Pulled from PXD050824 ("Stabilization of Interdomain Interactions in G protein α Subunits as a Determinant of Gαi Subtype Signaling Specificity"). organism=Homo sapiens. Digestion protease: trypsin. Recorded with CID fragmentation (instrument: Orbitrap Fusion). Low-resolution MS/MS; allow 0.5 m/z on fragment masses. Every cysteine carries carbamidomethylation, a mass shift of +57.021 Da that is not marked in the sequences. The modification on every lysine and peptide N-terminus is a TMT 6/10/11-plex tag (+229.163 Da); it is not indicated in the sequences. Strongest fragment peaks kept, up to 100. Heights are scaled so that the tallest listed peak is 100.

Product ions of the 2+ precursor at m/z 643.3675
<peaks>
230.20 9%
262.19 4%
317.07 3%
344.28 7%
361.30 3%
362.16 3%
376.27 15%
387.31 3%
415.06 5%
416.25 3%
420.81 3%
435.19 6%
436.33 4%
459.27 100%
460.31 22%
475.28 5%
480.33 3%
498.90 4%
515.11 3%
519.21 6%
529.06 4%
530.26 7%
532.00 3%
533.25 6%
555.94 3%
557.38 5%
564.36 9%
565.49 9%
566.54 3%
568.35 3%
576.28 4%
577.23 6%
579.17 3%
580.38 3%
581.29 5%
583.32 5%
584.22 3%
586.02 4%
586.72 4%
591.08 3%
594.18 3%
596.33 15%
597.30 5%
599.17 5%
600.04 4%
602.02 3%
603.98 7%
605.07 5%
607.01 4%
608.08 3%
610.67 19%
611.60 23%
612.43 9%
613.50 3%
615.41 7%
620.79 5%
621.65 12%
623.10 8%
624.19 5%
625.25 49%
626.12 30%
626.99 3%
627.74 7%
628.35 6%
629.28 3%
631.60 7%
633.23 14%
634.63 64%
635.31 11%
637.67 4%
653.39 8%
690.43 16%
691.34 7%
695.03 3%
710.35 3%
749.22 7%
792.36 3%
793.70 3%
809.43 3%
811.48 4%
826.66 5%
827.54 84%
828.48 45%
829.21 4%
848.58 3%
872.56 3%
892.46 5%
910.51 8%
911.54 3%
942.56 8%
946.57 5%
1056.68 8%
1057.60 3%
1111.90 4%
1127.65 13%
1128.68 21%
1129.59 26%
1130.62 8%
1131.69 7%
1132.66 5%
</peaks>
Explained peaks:
- b2, 459.27
- y6, 827.54
- precursor-H2O^2, 634.63
- y6+i, 828.48
- b2+i, 460.31
- y5, 690.43
- b3, 596.33
- y1, 376.27
- b4-H2O, 635.31
- b7, 910.51
- y7, 942.56
- b4, 653.39
- b1, 344.28
- y5+i, 691.34
- y4-H2O, 615.41
- b7-H2O, 892.46
- b3+i, 597.30
- y2, 475.28
- b6, 811.48
- b7+i, 911.54
- a3, 568.35
- b5, 710.35
Best match: NDHGGTVK (prob. 0.99)
Modifications: only the fixed ones; Calculated monoisotopic mass: 1284.7192 Da; Mass error: +1.0 ppm; Bond coverage: 7 of 7; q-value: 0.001; Organism: Homo sapiens; Precursor neutral mass: 1284.720 Da; Residues the ladder does not order: none